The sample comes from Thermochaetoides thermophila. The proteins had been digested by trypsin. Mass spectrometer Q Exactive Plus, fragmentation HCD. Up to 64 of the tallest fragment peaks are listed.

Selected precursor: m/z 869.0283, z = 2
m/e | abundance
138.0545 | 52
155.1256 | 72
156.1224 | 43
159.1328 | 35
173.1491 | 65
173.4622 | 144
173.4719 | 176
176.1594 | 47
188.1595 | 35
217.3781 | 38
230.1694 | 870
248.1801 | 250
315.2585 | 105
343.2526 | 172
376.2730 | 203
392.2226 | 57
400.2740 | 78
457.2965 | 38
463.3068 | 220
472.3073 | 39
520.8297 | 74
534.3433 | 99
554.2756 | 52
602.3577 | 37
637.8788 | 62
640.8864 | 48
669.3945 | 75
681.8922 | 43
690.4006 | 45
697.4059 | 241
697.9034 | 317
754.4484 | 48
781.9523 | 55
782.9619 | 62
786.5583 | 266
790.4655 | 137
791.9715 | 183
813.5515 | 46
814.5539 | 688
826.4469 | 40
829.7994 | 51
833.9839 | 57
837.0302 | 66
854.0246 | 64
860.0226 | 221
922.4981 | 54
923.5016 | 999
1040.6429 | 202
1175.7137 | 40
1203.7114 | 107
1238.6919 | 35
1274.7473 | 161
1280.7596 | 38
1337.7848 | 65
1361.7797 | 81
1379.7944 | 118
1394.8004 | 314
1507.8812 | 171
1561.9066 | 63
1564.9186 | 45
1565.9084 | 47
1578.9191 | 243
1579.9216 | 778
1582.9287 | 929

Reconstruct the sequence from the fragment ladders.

Neutral mass 1736.042 Da (precursor m/z 869.0283, 2+).

y series, C-terminal end first, starting from the mass of water plus a proton (19.018):
y1 376.2730: +357.2552 = K(+229.16)
y2 463.3068: +87.0338 = S
y3 534.3433: +71.0365 = A
y4 697.4059: +163.0626 = Y
y5 826.4469: +129.0410 = E
y6 923.5016: +97.0547 = P
y7 1280.7596: +357.2580 = K(+229.16)
y8 1337.7848: +57.0252 = G
y9 1394.8004: +57.0156 = G
How far from the last y ion to MH+? 342.25 = L/I with the terminal +229.16

Beginning at a proton (1.007), read the b ions from the N-terminus:
b1 343.2526: +342.2453 = L/I with the terminal +229.16
b2 400.2740: +57.0214 = G
b3 457.2965: +57.0225 = G
b4 814.5539: +357.2574 = K(+229.16)
b6 1040.6429: +226.0890 = possibly E + P (order not shown)
b7 1203.7114: +163.0685 = Y
b8 1274.7473: +71.0359 = A
b9 1361.7797: +87.0324 = S
Delta mass, final b ion to full peptide (MH+ minus water): 357.26 = K(+229.16)

This spectrum was matched to [+229.1629]-LGGK[+229.1629]PEYASK[+229.1629], which has a computed mass of 1736.044 Da. Note that the steps do not separate L from I.

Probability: 99%
Fragment assignments: 923.5016 y6; 230.1694 intact tag; 814.5539 b4; 697.9034 y9++; 1394.8004 y9; 786.5583 a4; 697.4059 y4; 860.0226 precursor-H2O++; 463.3068 y2; 376.2730 y1; 1040.6429 b6; 343.2526 b1; 1274.7473 b8; 1203.7114 b7; 315.2585 a1; 534.3433 y3; 1361.7797 b9; 400.2740 b2; 669.3945 y8++; 520.8297 b6++; 1337.7848 y8; 637.8788 b8++; 640.8864 y7++; 1175.7137 a7; 826.4469 y5; 472.3073 internal GGK[+229.1629]; 1280.7596 y7; 457.2965 b3; 602.3577 b7++